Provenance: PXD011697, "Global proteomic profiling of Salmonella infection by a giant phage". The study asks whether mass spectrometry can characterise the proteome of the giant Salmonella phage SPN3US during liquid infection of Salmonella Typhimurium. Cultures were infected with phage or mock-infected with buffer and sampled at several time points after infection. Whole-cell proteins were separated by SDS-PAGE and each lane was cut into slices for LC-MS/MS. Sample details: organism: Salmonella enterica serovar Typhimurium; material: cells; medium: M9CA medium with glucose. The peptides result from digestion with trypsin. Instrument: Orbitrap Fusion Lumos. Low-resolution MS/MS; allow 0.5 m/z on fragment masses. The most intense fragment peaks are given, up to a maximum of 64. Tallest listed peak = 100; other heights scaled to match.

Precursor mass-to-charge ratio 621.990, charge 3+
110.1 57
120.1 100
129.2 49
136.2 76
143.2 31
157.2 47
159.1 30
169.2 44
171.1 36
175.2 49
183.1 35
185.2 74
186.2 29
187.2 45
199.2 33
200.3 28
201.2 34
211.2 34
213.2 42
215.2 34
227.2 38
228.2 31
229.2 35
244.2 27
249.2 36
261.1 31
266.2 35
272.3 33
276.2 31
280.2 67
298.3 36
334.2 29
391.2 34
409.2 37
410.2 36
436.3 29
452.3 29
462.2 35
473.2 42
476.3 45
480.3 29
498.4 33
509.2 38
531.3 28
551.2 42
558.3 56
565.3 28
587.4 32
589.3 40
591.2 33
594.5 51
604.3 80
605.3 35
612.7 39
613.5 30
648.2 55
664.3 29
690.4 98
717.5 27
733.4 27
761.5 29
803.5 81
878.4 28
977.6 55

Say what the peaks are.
{"175.2": "y1", "476.3": "y4", "589.3": "y5", "690.4": "y6", "803.5": "y7", "509.2": "y9(2+)", "334.2": "b2", "391.2": "b3", "462.2": "b4", "591.2": "b5", "648.2": "b6", "761.5": "b7", "531.3": "b10(2+)", "733.4": "a7", "120.1": "Imm-F"}

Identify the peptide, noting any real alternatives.
[+26.0157]-FC[+57.0215]GAEGLSNVITLSTLR (probable)

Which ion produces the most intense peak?
At m/z 120.1 the ion is Imm-F, which denotes the immonium ion of phenylalanine.